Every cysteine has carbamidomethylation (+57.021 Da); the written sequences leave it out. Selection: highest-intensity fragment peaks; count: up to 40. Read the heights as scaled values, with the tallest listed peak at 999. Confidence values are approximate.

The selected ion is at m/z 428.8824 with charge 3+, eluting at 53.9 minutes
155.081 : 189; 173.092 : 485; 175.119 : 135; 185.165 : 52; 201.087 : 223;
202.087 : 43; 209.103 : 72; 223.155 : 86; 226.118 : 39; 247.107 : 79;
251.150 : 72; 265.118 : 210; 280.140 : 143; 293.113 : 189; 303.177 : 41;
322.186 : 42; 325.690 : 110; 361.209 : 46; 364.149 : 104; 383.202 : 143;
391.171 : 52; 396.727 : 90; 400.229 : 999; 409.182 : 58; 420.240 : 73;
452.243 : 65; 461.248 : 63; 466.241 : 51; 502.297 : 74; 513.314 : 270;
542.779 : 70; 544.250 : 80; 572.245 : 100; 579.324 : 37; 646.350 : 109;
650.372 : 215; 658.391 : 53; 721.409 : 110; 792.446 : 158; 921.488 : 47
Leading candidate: AEYEAAHIPGAR
ID confidence: confident, 99%
Precursor mass error: -0.4 ppm
Matched intensity: 85%
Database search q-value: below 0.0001
Taxon: Ruegeria pomeroyi
Precursor neutral mass: 1283.625 Da
Peak identities: 155.081 internal-PG, 173.092 a2+, 175.119 y1+, 201.087 b2+, 209.103 internal-AH, 223.155 internal-HI-CO, 226.118 internal-PGA, 251.150 internal-HI, 265.118 internal-EY-CO, 280.140 internal-AAH, 293.113 internal-EY, 303.177 y3+, 322.186 internal-AHI, 325.690 y6++, 361.209 y7++, 364.149 b3+, 383.202 y4-NH3+, 396.727 y8++, 400.229 y4+, 409.182 internal-EAAH, 452.243 y9-H2O++, 461.248 y9++, 513.314 y5+, 542.779 y10++, 650.372 y6+, 721.409 y7+, 792.446 y8+, 921.488 y9+

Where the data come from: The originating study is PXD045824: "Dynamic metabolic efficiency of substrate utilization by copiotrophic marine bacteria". Organisms in this study: Alteromonas macleodii and Ruegeria pomeroyi DSS-3. Two copiotrophic marine bacteria, Ruegeria pomeroyi DSS-3 and Alteromonas macleodii MIT1002, were grown in batch culture on glucose, acetate, or both at equal carbon equivalents. Growth, uptake, respiration and gene and protein expression were followed through the growth cycle to understand determinants of bacterial growth and carbon use efficiency. Proteomes of biological triplicates were measured by label-free LC-MS/MS. Experimental condition: strain: DSS-3; material: cells; medium: acetate. The digestion used trypsin. MS/MS acquired on Orbitrap Fusion.